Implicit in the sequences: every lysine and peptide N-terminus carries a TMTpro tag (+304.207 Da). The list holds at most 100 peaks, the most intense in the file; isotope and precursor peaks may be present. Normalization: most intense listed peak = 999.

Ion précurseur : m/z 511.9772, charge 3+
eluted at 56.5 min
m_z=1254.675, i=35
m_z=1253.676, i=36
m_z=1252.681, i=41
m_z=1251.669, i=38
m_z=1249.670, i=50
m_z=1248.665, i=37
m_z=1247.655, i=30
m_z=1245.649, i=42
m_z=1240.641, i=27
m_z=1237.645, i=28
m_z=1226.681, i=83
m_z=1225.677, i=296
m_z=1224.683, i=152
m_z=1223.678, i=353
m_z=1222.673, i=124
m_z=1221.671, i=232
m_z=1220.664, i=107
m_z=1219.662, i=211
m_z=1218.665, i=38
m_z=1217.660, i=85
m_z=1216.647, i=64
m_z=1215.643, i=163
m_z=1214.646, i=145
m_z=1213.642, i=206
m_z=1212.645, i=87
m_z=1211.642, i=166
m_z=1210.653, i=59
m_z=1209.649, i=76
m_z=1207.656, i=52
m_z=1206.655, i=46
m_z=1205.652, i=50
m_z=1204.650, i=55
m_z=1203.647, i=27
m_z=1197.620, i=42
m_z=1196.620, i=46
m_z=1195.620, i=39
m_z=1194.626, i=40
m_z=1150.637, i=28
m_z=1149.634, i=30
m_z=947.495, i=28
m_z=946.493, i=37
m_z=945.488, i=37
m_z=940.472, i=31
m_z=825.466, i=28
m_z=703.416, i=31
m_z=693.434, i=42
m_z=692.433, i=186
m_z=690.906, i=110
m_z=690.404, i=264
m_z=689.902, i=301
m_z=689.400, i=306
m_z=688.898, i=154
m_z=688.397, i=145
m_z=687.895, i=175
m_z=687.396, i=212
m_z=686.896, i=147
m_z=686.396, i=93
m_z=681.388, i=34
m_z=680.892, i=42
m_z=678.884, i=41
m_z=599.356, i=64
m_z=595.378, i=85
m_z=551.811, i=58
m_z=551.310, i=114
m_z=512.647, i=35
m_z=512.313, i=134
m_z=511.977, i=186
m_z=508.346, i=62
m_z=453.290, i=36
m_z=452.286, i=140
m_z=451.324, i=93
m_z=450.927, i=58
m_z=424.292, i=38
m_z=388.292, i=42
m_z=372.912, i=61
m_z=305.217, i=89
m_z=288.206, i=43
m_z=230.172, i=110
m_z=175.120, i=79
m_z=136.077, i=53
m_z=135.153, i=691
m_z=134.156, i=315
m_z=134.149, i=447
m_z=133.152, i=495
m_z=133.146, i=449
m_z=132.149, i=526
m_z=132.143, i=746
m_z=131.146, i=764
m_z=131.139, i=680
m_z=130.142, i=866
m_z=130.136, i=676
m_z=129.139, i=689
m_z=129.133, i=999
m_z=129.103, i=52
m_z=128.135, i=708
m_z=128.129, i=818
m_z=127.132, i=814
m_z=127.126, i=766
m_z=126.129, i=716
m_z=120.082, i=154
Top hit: FFSRPSGK
P(correct): 0.99
Alternatives: n/a
Modifications: only the fixed ones | Elemental formula: C59[13C]14H114N14[15N]4O17 | Mass error: +8.9 ppm | Explained intensity: 69% | Cleavages seen: 7 of 7 | Taxon: Mus musculus | Residues whose order the peaks leave open: none
Matched peaks: F immonium at 120.082; tag reporter at 126.129; tag reporter at 127.126; tag reporter at 127.132; tag reporter at 128.129; tag reporter at 128.135; tag reporter at 129.133; tag reporter at 129.139; tag reporter at 130.136; tag reporter at 130.142; tag reporter at 131.139; tag reporter at 131.146; tag reporter at 132.143; tag reporter at 132.149; tag reporter at 133.146; tag reporter at 133.152; tag reporter at 134.149; tag reporter at 134.156; tag reporter at 135.153; cleaved tag at 305.217; a1 at 424.292; y1 at 451.324; b1 at 452.286; b1 M+1 at 453.290; y2 at 508.346; parent+++ at 511.977; parent+++ M+1 at 512.313; parent+++ M+2 at 512.647; y3 at 595.378; b2 at 599.356; b3 at 686.396; y4 at 692.433; y4 M+1 at 693.434; b4-NH3 at 825.466

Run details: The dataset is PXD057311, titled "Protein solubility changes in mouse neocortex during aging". Source organism: Mus musculus. Sample conditions: run type: fraction series; material: neocortex; fraction: basic pH fraction 42. Protein cleavage by trypsin. Acquisition: HCD on Orbitrap Exploris 480.